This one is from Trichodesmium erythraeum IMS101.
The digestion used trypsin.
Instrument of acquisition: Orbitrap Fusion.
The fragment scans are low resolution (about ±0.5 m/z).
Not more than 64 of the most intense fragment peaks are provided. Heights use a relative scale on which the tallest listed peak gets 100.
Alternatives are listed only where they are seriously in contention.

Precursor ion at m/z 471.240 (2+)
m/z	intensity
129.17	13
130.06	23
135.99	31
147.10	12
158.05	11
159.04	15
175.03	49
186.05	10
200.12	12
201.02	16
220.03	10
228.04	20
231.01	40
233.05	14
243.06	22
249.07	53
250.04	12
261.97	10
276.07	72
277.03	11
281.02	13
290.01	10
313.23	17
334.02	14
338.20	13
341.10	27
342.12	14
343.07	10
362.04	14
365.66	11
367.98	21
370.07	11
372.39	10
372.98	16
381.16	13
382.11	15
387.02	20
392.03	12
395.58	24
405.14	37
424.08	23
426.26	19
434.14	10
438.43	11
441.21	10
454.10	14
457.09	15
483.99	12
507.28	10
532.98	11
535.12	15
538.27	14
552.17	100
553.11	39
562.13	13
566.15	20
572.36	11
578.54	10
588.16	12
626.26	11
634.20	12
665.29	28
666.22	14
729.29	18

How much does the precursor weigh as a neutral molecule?
Result 940.465 Da; calc: (m/z − 1.00728) × 2.

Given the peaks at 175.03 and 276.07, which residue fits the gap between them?
The interval measures 101.04 and matches threonine (T), residue mass 101.05.

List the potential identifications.
EFLFETR (99%)

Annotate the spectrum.
y1-NH3 at 158.05, y1 at 175.03, a2 at 249.07, y2 at 276.07, b2 at 277.03, y3 at 405.14, y4 at 552.17, y4 isotope at 553.11, y5 at 665.29

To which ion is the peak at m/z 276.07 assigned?
The peak at m/z 276.07 is assigned to y2, which represents the last 2 residues (TR), charge 1+.